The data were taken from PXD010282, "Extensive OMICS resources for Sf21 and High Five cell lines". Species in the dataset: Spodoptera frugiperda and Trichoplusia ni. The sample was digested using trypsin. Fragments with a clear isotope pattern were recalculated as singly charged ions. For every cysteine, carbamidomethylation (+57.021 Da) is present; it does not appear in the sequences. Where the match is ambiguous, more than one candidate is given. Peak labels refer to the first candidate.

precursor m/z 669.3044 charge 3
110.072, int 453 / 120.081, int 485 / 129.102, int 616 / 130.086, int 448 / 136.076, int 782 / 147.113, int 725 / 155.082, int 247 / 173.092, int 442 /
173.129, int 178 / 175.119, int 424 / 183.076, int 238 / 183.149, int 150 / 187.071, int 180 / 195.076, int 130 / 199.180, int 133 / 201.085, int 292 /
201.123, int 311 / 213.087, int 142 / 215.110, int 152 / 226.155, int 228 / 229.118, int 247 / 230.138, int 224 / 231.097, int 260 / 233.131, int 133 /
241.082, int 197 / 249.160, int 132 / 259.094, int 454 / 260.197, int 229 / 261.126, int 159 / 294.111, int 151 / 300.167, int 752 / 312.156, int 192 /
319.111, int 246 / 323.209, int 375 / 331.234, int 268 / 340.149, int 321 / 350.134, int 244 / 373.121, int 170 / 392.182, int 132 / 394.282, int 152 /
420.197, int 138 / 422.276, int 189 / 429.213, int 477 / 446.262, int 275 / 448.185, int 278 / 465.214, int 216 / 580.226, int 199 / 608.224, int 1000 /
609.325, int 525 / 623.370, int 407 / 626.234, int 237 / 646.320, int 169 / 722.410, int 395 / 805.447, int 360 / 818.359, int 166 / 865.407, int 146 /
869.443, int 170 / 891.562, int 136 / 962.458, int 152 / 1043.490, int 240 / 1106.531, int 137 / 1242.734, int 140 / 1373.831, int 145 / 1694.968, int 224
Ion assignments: 147.113 y1, 260.197 y2, 331.234 y3, 446.262 y4, 609.325 y5, 722.410 y6, 869.443 y7, 201.085 b2, 626.234 b6, 129.102 y1-H2O, 130.086 y1-NH3, 805.447 y7-CH4SO, 1106.531 y10-CH4SO, 183.076 b2-H2O, 608.224 b6-H2O, 818.359 b8-H2O, 173.092 a2, 350.134 YDA internal, 392.182 LYD internal, 110.072 Imm-H, 136.076 Imm-Y
Hits:
1. EAGAHCPLDGEM(+15.99)LYDALK	secure, 99%
Modified residues: oxidation on M12; Chemical formula: C85H132N22O30S2; Precursor mass error: -0.4 ppm; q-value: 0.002; Protein: SFRICE_019683 (SFRICE_019683, A0A2H1VPJ7); Neutral mass: 2004.891 Da; Residues whose order the peaks leave open: E1-A2, G3-C6, P7-E11